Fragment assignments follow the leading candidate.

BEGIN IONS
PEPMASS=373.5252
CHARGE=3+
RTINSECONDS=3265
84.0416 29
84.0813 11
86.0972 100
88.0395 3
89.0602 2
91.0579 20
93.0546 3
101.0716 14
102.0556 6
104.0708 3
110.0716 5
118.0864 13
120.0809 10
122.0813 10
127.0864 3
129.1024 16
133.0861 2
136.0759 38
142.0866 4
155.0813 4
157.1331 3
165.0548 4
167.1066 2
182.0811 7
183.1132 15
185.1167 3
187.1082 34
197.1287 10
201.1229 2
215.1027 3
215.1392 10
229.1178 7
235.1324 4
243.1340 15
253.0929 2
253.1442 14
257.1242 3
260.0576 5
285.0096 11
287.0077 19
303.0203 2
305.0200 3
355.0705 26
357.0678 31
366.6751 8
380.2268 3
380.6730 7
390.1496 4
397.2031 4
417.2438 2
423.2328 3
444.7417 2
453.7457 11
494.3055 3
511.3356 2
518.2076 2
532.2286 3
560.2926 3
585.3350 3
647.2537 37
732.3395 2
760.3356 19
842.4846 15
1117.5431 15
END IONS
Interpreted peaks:
86.0972,imm(L/I)
88.0395,a1
101.0716,imm(Q)
102.0556,imm(E)
110.0716,imm(H)
118.0864,y1
229.1178,y2-NH3
253.0929,b2
380.6730,b6^2+
390.1496,b3
518.2076,b4
532.2286,internal HHQE
647.2537,b5
732.3395,a6
760.3356,b6
Leading candidate: DHHQEILQV [99%]
PTMs: none; Monoisotopic mass: 1117.5516 Da; Precursor mass error: +1.9 ppm; Intensity explained: 33%; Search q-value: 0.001; From protein: DEP domain-containing protein 1A (DEPDC1, Q5TB30); Location: 677-685; Protein's organism: Homo sapiens; Neutral mass: 1117.554 Da; Residues whose order the peaks leave open: D1-H2, L7-Q8

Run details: The biological source of the sample is Homo sapiens. The sample: extract: MHC class I immunoprecipitated peptides. Measurement was carried out with no protease digestion. MS/MS acquired on orbitrap.